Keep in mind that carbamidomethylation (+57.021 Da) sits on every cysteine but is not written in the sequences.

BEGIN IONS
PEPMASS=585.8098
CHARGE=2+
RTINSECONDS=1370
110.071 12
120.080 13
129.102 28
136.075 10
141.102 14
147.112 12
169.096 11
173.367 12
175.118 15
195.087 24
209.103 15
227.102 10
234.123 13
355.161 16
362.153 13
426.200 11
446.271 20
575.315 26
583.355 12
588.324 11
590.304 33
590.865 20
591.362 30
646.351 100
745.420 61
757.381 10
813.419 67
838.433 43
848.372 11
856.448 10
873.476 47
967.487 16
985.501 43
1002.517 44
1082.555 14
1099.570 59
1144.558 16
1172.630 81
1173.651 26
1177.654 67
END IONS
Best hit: APPETRVSQ(+0.98)GK (85%); alternatively APEPTRVSQ(+0.98)GK (10%)
Two adjacent residues could be the other way round.
Mods: deamidation on Q9
Elemental formula: C49H83N15O18
Mass error: +0.8 ppm
Cleavages seen: 5 of 10
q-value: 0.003
Organism: Mus musculus
Order taken from the database: P3-S8
Peak assignments (top candidate):
1099.570,y10
1002.517,y9
838.433,b8
129.102,y1-H2O
967.487,b9
141.102,a2
147.112,y1
169.096,b2

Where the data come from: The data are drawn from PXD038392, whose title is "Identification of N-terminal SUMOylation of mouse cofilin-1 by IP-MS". The sample under study is from Mus musculus. Sample details: strain: Neuro-2a; material: cells; time: 24 h post transfection; medium: DMEM high glucose with 10% FBS; extract: anti-cofilin-1 immunoprecipitate, trypsin digest. Enzymatic digestion was performed using trypsin. The experiment used Q Exactive HF as its mass spectrometer.